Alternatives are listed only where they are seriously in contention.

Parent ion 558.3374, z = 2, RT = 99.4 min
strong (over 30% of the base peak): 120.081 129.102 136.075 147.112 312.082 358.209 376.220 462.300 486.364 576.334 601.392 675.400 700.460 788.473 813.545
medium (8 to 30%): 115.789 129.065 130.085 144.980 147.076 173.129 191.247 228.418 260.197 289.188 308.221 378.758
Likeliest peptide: SSQLVDLLIK
Confidence: very high
Chemical formula: C50H90N12O16
Backbone bonds with an ion: 6 of 9
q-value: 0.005
Observed mass: 1114.660 Da
Marked peaks:
147.112	y1
260.197	y2
486.364	y4
601.392	y5
700.460	y6
813.545	y7
129.102	y1-18
130.085	y1-17
462.300	y8-18^2
147.076	a2

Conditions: The sample material stems from Arabidopsis thaliana. Conditions of this sample: material: leaf; extract: anti-GFP immunoprecipitate, on-bead tryptic digest. Cleavage enzyme: trypsin. Tandem mass spectra were obtained on LTQ Orbitrap.